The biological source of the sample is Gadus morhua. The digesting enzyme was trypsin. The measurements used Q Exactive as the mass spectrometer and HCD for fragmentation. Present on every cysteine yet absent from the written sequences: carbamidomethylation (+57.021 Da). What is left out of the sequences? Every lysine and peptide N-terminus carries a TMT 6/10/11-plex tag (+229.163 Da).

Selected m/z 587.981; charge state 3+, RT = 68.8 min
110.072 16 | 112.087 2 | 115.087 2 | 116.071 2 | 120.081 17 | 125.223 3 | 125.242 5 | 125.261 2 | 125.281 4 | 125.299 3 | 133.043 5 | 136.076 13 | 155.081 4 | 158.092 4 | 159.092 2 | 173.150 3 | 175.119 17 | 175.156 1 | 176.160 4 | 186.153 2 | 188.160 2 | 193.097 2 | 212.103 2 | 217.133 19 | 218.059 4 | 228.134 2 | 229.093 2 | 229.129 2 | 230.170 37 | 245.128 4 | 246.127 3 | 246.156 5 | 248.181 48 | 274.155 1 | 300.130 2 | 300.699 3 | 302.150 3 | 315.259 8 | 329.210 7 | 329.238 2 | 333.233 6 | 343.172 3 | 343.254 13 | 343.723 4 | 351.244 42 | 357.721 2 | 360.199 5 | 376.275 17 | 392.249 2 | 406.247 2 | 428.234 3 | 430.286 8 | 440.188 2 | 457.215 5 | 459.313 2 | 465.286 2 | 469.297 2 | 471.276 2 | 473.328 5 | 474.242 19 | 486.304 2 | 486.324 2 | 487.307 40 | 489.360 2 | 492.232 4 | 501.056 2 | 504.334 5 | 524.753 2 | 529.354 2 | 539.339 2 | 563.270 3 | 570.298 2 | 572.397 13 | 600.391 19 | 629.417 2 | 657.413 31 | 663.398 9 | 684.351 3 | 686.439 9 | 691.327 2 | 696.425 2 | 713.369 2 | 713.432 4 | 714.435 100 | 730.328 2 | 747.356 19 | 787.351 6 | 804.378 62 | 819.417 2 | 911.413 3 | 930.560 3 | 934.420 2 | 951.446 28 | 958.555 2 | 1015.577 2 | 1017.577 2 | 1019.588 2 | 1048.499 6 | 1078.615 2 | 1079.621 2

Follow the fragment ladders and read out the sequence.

The precursor at m/z 587.981 with charge 3+ has a neutral mass of 1760.921 Da.

y ladder as read from the C-terminus, with water plus a proton (19.018) as the base:
y1 175.119: +156.101 = R
y2 246.156: +71.037 = A
y3 360.199: +114.043 = N
y4 474.242: +114.043 = N
y6 747.356: +273.114 = possibly C(+57.02) + L/I, or S + W
y7 804.378: +57.022 = G
y8 951.446: +147.068 = F
y9 1048.499: +97.053 = P
Remainder from the last y ion to MH+: 713.43 = a gap that this step does not resolve

The b ladder begins at 1.007 (a proton) and is read from the N-terminus:
b1 343.254: +342.247 = L/I with the terminal +229.16
b2 430.286: +87.032 = S
b3 487.307: +57.021 = G
b4 600.391: +113.084 = L/I
b5 657.413: +57.022 = G
b6 714.435: +57.022 = G
b8 958.555: +244.120 = possibly F + P, or L/I + M
b9 1015.577: +57.022 = G

Result: LSGLGGPFG{273.114}NNAR, incomplete where a mass is shown. L stands for leucine or isoleucine, which have the same mass.

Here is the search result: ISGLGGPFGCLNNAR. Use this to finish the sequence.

273.114 Da is C[+57.0215]L, whose residues add up to 273.115.
The whole peptide comes to 1760.919 Da, against 1760.921 measured.

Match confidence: 99%
Assigned peaks: 112.087 -> imm. R-17, 120.081 -> imm. F, 133.043 -> imm. C(cam), 155.081 -> internal GP, 158.092 -> y1-17, 175.119 -> y1, 212.103 -> internal GGP, 217.133 -> internal PF-28, 218.059 -> internal GC, 228.134 -> internal LN, 229.093 -> internal NN, 229.129 -> y2-17, 230.170 -> whole tag, 245.128 -> internal PF, 246.156 -> y2, 300.130 -> internal NNA, 302.150 -> internal GPF, 315.259 -> a1, 343.172 -> y3-17, 343.254 -> b1, 360.199 -> y3, 430.286 -> b2, 457.215 -> y4-17, 459.313 -> a3, 469.297 -> b3-18, 474.242 -> y4, 487.307 -> b3, 524.753 -> y9(2+), 570.298 -> y5-17, 572.397 -> a4, 600.391 -> b4, 629.417 -> a5, 657.413 -> b5, 686.439 -> a6, 696.425 -> b6-18, 714.435 -> b6, 730.328 -> y6-17, 747.356 -> y6, 787.351 -> y7-17, 804.378 -> y7, 930.560 -> a8, 934.420 -> y8-17, 951.446 -> y8, 958.555 -> b8, 1015.577 -> b9, 1048.499 -> y9